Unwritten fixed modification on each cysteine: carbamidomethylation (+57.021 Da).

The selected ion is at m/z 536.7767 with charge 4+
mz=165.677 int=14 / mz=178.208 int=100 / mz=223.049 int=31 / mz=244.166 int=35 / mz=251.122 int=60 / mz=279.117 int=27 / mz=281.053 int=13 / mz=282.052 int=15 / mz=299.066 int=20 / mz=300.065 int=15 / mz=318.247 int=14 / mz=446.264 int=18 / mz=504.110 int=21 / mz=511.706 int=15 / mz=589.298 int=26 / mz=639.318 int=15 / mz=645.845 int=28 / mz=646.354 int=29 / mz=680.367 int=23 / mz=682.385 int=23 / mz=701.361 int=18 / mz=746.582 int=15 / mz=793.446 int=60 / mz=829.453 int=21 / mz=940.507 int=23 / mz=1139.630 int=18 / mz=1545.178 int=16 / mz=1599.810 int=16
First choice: FKSEFSQLSNFFTHSLPK (90%)
Formula: C101H146N24O28 | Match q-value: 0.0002 | Species: Macaca mulatta | Precursor neutral mass: 2143.078 Da
Identified fragments: 244.17 is y2 | 682.39 is y6 | 829.45 is y7 | 589.30 is y10^2 | 645.85 is y11^2 | 639.32 is b5 | 701.36 is y12-17^2

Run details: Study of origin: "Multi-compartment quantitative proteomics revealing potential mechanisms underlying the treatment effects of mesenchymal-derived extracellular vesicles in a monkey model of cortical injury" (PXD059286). organism=Macaca mulatta. Sample conditions: material: depleted plasma; health: cortical injury of primary motor cortex; time: 14 days after injury (before second infusion). The digesting enzyme was trypsin. Measured on Orbitrap Fusion Lumos (HCD).